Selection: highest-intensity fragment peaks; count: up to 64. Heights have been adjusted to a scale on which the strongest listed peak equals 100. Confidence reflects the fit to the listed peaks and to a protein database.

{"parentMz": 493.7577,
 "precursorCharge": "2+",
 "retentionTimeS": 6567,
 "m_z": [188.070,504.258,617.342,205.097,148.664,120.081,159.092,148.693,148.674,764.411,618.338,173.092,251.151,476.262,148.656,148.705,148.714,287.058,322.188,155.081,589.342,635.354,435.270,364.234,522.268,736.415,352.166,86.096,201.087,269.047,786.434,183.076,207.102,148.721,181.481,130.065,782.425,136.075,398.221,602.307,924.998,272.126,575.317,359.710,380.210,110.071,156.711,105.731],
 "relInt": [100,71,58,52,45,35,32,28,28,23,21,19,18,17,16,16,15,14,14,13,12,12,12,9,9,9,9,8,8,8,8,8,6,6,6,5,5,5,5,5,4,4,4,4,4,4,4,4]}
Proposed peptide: EAALHIFW (prob. 0.99)
Modified residues: none
Elemental formula: C49H67N11O11
Intensity explained: 52%
Taxon: Homo sapiens
Measured neutral mass: 985.501 Da
Peptide ends: one end was not made by the enzyme
Residues the ladder does not order: E1-A2
Fragment assignments:
205.097,y(1)
352.166,y(2)
602.307,y(4)
786.434,y(6)
201.087,b(2)
272.126,b(3)
522.268,b(5)
635.354,b(6)
782.425,b(7)
183.076,b(2)-H2O
504.258,b(5)-H2O
617.342,b(6)-H2O
764.411,b(7)-H2O
173.092,a(2)
251.151,internal LH
322.188,internal ALH
364.234,internal LHI
398.221,internal HIF
435.270,internal ALHI
86.096,immonium L/I
110.071,immonium H
120.081,immonium F
159.092,immonium W

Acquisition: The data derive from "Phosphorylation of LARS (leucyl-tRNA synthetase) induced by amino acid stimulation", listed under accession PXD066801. The sample analysed here came from Homo sapiens. The digest was prepared with trypsin. The instrument was Orbitrap Eclipse.